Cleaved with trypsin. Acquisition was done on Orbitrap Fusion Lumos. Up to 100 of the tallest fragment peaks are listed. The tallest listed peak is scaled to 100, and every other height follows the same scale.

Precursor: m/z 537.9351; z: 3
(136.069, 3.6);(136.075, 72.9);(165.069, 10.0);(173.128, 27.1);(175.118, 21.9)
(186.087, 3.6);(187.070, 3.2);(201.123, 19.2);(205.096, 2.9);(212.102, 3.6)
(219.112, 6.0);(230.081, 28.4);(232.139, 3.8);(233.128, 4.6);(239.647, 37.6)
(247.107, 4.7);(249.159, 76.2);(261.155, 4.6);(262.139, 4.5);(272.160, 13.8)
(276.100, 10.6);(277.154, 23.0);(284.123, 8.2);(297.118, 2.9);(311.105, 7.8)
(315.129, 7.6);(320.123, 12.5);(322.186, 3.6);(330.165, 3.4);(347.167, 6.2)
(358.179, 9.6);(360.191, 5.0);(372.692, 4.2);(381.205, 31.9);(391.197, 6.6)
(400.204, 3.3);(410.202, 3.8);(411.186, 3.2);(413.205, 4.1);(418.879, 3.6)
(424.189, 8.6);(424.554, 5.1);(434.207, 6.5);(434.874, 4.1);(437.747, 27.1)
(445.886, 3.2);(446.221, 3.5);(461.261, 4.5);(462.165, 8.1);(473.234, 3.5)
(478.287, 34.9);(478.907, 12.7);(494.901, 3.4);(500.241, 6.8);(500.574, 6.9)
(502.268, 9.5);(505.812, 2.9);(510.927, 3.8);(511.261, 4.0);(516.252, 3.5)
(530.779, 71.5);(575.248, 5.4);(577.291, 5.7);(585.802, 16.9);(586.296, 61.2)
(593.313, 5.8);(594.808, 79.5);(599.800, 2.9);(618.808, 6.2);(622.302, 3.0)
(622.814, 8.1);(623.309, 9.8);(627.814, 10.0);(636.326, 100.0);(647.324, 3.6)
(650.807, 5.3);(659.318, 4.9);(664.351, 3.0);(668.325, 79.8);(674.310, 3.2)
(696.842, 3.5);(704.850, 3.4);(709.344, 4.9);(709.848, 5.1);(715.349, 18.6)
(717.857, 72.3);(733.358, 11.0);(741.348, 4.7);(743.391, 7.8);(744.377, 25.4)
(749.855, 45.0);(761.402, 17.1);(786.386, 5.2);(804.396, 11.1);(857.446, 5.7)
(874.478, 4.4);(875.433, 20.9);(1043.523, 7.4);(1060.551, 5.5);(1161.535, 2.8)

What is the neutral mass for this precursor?
The neutral mass is 1610.783 Da, from (m/z − 1.00728) × 3.

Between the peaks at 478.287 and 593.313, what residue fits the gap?
The observed gap, 115.026, agrees with the residue mass of aspartate (D), 115.027.

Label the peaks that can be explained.
- y1, 175.118
- y3, 478.287
- y3²⁺, 239.647
- y4, 593.313
- y5, 664.351
- y6, 761.402
- y6²⁺, 381.205
- y7, 874.478
- y7²⁺, 437.747
- y8²⁺, 502.268
- y9, 1060.551
- y9²⁺, 530.779
- y10²⁺, 594.808
- y11²⁺, 668.325
- y11³⁺, 445.886
- y12²⁺, 749.855
- y12³⁺, 500.241
- b2, 277.154
- b3, 424.189
- y3-NH3, 461.261
- y5-NH3, 647.324
- y6-H2O, 743.391
- y6-NH3, 744.377
- y6-NH3²⁺, 372.692
- y9-NH3, 1043.523
- y10-H2O²⁺, 585.802
- y10-NH3²⁺, 586.296
- y11-CH4SO²⁺, 636.326
- y11-H2O²⁺, 659.318
- y12-CH4SO²⁺, 717.857
- y12-NH3²⁺, 741.348
- b3-CH4SO, 360.191
- b6-CH4SO, 674.310
- a2, 249.159
- int QG, 186.087
- int GE, 187.070
- int M[Oxidation]Q, 276.100
- int PAD, 284.123
- int QGE-H2O, 297.118
- int YM[Oxidation], 311.105
- int QGE, 315.129
- int M[Oxidation]QGE, 462.165
- Imm-Y, 136.075
- y11³⁺ iso1, 446.221
- y12³⁺ iso1, 500.574

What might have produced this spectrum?
IYM[Oxidation]QGELPADFRR (near certain)